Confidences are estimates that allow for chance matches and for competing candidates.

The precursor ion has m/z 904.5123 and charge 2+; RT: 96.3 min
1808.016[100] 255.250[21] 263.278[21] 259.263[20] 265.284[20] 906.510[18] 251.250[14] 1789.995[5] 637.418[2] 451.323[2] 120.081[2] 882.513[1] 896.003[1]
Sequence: [TMTpro]-YGGTFQNVSVK[TMTpro], tentative
Matched peaks:
120.081 immonium F
451.323 y1
637.418 y3
896.003 prec-17^2
1808.016 prec

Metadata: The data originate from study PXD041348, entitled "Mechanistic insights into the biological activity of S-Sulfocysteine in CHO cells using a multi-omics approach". Material from Cricetulus griseus was analysed. Sample details: run type: fraction series; strain: CHO-K1 GS; material: cells; extract: tryptic peptides, high pH reversed-phase fraction; fraction: fraction 4. Digested with trypsin. Mass spectrometer: timsTOF Pro.